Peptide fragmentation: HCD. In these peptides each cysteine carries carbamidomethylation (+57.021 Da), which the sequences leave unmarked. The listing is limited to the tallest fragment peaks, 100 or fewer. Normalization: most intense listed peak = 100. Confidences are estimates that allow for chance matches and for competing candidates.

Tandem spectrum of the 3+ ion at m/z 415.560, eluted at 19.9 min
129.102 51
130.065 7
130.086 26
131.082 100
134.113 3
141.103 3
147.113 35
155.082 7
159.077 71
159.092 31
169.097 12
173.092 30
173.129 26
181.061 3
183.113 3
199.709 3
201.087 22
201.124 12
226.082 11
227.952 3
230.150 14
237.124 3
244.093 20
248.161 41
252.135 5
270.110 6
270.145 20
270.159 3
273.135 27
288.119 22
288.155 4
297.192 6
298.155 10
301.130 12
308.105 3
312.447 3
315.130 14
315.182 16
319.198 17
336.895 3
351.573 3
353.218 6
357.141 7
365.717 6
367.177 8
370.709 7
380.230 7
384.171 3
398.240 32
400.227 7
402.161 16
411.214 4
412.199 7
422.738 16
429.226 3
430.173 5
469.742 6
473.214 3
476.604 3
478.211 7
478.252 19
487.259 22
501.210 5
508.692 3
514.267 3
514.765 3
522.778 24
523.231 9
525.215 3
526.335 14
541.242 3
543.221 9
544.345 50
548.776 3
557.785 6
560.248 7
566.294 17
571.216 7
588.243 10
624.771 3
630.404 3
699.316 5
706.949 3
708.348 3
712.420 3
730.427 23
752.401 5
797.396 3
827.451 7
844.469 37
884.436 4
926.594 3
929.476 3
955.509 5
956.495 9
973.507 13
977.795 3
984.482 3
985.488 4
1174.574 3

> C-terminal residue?
Residue: lysine (K).

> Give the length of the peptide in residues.
Residue count: 11.

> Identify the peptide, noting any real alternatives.
ISAENWKPATK, probability 99%

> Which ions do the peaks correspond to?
[(129.102, "y1-18"), (130.086, "y1-17"), (131.082, "SA-28 internal"), (141.103, "PA-28 internal"), (147.113, "y1"), (155.082, "AT-18 internal"), (159.077, "SA internal"), (159.092, "imm. W"), (169.097, "PA internal"), (173.092, "AT internal"), (173.129, "a2"), (183.113, "b2-18"), (201.087, "AE internal"), (201.124, "b2"), (226.082, "EN-18 internal"), (230.150, "y2-18"), (244.093, "EN internal"), (248.161, "y2"), (252.135, "PAT-18 internal"), (270.110, "SAE-18 internal"), (270.145, "PAT internal"), (273.135, "NW-28 internal"), (288.119, "SAE internal"), (297.192, "KPA internal"), (301.130, "NW internal"), (315.130, "AEN internal"), (315.182, "WK internal"), (319.198, "y3"), (365.717, "y6^2"), (398.240, "y4-18"), (402.161, "SAEN internal"), (422.738, "y7^2"), (429.226, "NWK internal"), (430.173, "ENW internal"), (478.252, "y8-18^2"), (487.259, "y8^2"), (501.210, "AENW internal"), (514.267, "y9-17^2"), (514.765, "y9-17^2+i"), (522.778, "y9^2"), (526.335, "y5-18"), (544.345, "y5"), (557.785, "y10-17^2"), (566.294, "y10^2"), (712.420, "y6-18"), (730.427, "y6"), (844.469, "y7"), (955.509, "y8-18"), (973.507, "y8")]

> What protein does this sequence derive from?
Ubiquitin-conjugating enzyme E2 L3 (UBE2L3, P68036), residues 90 to 100; number of other genes with the same peptide: 1.

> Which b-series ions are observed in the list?
b2.

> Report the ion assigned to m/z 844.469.
Ion y7 is the peak at m/z 844.469: the last 7 residues (NWKPATK), charge 1+.

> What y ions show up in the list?
y1, y2, y3, y5, y6, y7, y8, y9 and y10.